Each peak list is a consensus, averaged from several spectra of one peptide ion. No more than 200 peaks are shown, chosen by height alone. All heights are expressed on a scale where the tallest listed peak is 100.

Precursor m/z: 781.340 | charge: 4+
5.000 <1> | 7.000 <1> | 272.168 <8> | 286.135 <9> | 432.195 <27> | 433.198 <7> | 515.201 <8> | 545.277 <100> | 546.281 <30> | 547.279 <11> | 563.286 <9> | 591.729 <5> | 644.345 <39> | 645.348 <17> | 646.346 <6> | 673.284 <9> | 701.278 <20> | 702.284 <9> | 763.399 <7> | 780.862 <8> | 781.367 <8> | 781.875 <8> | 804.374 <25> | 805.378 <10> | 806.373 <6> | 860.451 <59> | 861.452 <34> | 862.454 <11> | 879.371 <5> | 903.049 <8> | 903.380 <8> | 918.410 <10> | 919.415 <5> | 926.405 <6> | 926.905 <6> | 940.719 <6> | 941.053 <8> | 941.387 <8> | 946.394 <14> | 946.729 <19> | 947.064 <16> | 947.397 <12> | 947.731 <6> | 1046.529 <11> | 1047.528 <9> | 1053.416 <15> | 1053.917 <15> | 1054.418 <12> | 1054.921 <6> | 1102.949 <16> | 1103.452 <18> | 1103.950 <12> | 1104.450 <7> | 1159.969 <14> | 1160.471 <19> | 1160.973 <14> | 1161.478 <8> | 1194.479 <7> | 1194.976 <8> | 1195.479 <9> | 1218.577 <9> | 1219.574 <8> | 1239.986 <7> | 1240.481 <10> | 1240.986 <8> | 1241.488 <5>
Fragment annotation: 545.28 (y4), 644.35 (y5), 546.28 (y4 isotope), 432.20 (y3), 804.37 (y6), 1160.47 (b21++ isotope), 946.73 (y24+++ isotope), 1103.45 (b20++ isotope), 645.35 (y5 isotope), 1102.95 (b20++), 947.06 (y24+++ 2nd isotope), 1053.42 (b19++), 1053.92 (b19++ isotope), 1159.97 (b21++), 946.39 (y24+++), 1160.97 (b21++ 2nd isotope), 1103.95 (b20++ 2nd isotope), 947.40 (y24+++ 3rd isotope), 1054.42 (b19++ 2nd isotope), 547.28 (y4 2nd isotope), 1240.48 (b22++ isotope), 918.41 (y7), 805.38 (y6 isotope), 286.14 (b3), 272.17 (y2), 1161.48 (b21++ 3rd isotope), 1240.99 (b22++ 2nd isotope), 1104.45 (b20++ 3rd isotope), 1239.99 (b22++), 433.20 (y3 isotope), 806.37 (y6 2nd isotope), 1054.92 (b19++ 3rd isotope), 926.41 (y15++), 926.91 (y15++ isotope), 646.35 (y5 2nd isotope), 591.73 (b11-H2O++), 919.42 (y7 isotope), 1241.49 (b22++ 3rd isotope)
Proposed peptide: DGLMATHDEETANYFHGTDVNC[+57.0215]VLC[+57.0215]PR, 90%
Elemental formula: C130H196N38O46S3
Calculated mass: 3121.3328 Da
Intensity explained: 66%
Protein's organism: Zea mays

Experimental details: Taxon: Zea mays. The fragmentation method was CID.